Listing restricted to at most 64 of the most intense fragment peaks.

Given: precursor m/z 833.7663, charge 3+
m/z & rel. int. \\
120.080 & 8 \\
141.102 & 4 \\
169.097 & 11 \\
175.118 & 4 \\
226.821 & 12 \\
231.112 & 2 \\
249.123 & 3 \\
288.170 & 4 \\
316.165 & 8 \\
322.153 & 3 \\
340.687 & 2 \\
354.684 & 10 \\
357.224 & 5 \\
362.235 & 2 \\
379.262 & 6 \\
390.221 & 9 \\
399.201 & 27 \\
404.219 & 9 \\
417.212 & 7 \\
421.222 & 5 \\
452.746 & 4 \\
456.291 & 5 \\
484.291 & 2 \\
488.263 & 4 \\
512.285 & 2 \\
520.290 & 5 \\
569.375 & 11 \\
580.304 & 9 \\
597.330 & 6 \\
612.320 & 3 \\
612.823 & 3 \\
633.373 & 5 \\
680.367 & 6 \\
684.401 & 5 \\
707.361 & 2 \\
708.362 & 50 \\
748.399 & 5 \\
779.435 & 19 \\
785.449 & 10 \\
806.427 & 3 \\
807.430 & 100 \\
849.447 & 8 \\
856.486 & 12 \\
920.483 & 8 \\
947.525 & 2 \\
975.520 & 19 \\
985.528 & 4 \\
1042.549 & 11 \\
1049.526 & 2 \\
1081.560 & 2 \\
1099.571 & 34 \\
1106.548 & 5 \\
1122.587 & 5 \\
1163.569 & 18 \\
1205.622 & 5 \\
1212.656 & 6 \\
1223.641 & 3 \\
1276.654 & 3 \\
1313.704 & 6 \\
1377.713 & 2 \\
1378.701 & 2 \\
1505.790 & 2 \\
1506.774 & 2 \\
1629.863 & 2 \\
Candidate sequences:
  (tmtpro)-GW(diox)QVPAFTLGGEATDIVVM(ox)R	good, 90%
Modifications: a TMTpro tag on the N-terminus, dioxidation on W2 and oxidation on M19
Formula: C105[13C]7H176N26[15N]2O34S
Error: -1.2 ppm
Intensity explained: 79%
Backbone bonds with an ion: 18 of 19
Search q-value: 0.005
Observed mass: 2498.277 Da
Residues whose order the peaks leave open: P5-A6
Peak assignments:
immonium F: 120.080
internal PA-CO: 141.102
internal PA: 169.097
y1: 175.118
internal FT-H2O: 231.112
internal FT: 249.123
internal PAF: 316.165
y2: 322.153
y3-CH4SO: 357.224
b1: 362.235
internal PAFT: 417.212
y3: 421.222
y4-CH4SO: 456.291
y4: 520.290
y5-CH4SO: 569.375
b2: 580.304
y5: 633.373
a3: 680.367
y6-CH4SO: 684.401
b3: 708.362
y6: 748.399
a4: 779.435
y7-CH4SO: 785.449
b4: 807.430
y7: 849.447
y8-CH4SO: 856.486
y8: 920.483
a6: 947.525
b6: 975.520
y9-CH4SO: 985.528
y10-CH4SO: 1042.549
y9: 1049.526
y11-CH4SO: 1099.571
y10: 1106.548
b7: 1122.587
y11: 1163.569
b8-H2O: 1205.622
y12-CH4SO: 1212.656
b8: 1223.641
y12: 1276.654
y13-CH4SO: 1313.704
y13: 1377.713

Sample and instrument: The proteins had been digested by trypsin. Recorded on Orbitrap Fusion Lumos.